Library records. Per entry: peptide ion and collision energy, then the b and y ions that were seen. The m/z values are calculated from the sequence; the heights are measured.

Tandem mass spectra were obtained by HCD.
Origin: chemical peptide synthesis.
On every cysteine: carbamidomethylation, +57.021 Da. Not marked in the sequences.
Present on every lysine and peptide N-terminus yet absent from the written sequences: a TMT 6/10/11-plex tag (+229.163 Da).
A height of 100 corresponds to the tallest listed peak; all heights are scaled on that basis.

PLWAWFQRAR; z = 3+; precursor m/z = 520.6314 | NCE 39
175.1190	99	y1
246.1561	18	y2
327.2230	9	b1
339.1957	10	y5++
432.2354	11	y6++
440.3070	77	b2
467.7539	12	y7++
530.3157	15	y4
560.7936	23	y8++
617.3356	19	y9++
626.3864	79	b3
657.8691	29	b8++
677.3842	17	y5
693.3876	35	b9++
697.4235	100	b4
863.4635	12	y6
883.5027	18	b5
934.5006	10	y7

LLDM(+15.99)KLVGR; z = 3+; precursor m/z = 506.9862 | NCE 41
175.1190	55	y1
232.1404	14	y2
331.2088	11	y3
343.2543	45	b1
401.2790	18	y5++
444.2929	12	y4
456.3383	27	b2
474.7967	4	y6++
538.3329	10	b5++
571.3653	100	b3
594.8749	2	b6++

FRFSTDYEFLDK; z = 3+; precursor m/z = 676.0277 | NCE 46
267.1735	13	b2++
340.7077	2	b3++
376.2757	78	y1
377.2386	11	b1
384.2237	2	b4++
434.7476	5	b5++
491.3027	52	y2
492.2610	100	b6++
533.3397	5	b2
573.7927	7	b7++
604.3867	24	y3
638.3140	14	b8++
680.4081	1	b3
711.8482	2	b9++
751.4551	14	y4
767.4402	1	b4
868.4879	3	b5
880.4977	3	y5
983.5148	35	b6
1043.5610	2	y6
1146.5781	4	b7
1275.6207	6	b8

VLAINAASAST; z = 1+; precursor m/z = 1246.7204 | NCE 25
329.2386	20	b1
442.3227	32	b2
513.3598	59	b3
621.2839	2	y7
626.4438	85	b4
734.3679	2	y8
740.4868	52	b5
805.4050	1	y9
811.5239	79	b6
882.5610	100	b7
918.4891	5	y10
969.5930	64	b8
1040.6301	59	b9
1127.6622	62	b10

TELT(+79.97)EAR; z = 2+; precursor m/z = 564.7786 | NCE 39
175.1190	49	y1
246.1561	100	y2
331.2179	10	b1
375.1987	7	y3
460.2605	27	b2
573.3445	11	b3

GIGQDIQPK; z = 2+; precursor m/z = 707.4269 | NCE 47
287.1917	81	b1
376.2757	33	y1
400.2757	29	b2
457.2972	19	b3
473.3285	92	y2
585.3558	17	b4
601.3871	3	y3
700.3827	100	b5
714.4711	3	y4
813.4668	9	b6
941.5254	5	b7

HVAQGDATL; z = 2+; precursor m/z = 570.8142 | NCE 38
132.1019	9	y1
233.1496	28	y2
333.2003	29	b4++
361.7110	14	b5++
367.2291	51	b1
419.2245	100	b6++
454.7430	10	b7++
466.2975	48	b2
505.2668	1	b8++
537.3347	54	b3
665.3932	15	b4
722.4147	5	b5
837.4417	32	b6
908.4788	9	b7